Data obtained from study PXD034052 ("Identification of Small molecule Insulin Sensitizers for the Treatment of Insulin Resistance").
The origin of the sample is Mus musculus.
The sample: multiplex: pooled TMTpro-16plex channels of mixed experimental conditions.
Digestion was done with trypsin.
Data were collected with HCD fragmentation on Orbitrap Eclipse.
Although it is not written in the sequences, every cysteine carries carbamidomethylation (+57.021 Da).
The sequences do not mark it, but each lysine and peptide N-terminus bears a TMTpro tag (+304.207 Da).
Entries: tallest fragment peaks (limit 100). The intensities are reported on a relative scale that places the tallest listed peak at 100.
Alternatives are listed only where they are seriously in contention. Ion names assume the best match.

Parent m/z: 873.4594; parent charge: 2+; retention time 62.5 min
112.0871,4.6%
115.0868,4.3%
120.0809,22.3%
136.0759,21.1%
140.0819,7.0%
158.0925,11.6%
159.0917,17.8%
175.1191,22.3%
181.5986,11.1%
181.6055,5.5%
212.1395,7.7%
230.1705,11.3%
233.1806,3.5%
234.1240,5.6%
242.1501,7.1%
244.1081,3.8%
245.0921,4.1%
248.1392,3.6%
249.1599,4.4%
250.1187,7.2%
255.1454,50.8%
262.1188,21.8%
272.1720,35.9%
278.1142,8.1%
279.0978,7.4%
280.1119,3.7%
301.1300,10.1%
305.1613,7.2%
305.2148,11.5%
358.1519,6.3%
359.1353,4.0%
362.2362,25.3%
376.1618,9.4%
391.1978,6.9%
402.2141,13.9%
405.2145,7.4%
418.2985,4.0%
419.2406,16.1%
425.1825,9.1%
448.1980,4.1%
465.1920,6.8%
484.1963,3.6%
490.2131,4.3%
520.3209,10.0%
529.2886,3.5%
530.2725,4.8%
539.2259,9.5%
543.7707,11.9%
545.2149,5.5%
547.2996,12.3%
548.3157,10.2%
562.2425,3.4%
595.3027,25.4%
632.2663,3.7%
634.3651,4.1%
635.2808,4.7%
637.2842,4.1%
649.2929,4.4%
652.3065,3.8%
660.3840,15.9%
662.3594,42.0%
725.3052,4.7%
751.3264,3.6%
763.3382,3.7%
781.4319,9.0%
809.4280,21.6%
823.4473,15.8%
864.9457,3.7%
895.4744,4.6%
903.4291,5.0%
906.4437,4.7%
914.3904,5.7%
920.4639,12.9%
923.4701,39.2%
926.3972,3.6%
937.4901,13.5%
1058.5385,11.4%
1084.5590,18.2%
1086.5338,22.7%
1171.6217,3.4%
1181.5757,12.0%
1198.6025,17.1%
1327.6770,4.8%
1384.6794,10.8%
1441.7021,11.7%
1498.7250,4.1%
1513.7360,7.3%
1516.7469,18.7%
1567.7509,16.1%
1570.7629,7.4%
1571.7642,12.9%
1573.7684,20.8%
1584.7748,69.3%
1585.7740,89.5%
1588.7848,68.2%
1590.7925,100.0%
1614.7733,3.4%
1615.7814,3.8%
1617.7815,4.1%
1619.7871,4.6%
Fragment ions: 175.12: y1, 272.17: y2, 419.24: y3, 547.30: y4, 660.38: y5, 823.45: y6, 937.49: y7, 1084.56: y8, 1198.60: y9, 1384.68: y10, 362.24: b1, 548.32: b2, 662.36: b3, 809.43: b4, 923.47: b5, 1086.53: b6, 1327.68: b8, 158.09: y1-NH3, 255.15: y2-NH3, 402.21: y3-NH3, 529.29: y4-H2O, 530.27: y4-NH3, 920.46: y7-NH3, 1181.58: y9-NH3, 906.44: b5-NH3, 520.32: a2, 634.37: a3, 781.43: a4, 895.47: a5, 1058.54: a6, 864.95: parent-NH3++, 376.16: internal NFN, 391.20: internal NYL, 405.21: internal YLQ, 425.18: internal FNY, 448.20: internal WNF, 539.23: internal NFNY, 562.24: internal WNFN, 112.09: R-NH3 immonium, 120.08: F immonium, 136.08: Y immonium, 159.09: W immonium, 305.21: cleaved tag
Rank 1: GWNFNYLQFPR
Probability correct: 99%
Modified residues: only the fixed ones | Chemical formula: C78[13C]7H117N19[15N]2O19 | Mass error: +1.9 ppm | Intensity explained: 47% | Cleavages seen: 10 of 10 | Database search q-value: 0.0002 | Organism: Mus musculus | Precursor neutral mass: 1744.904 Da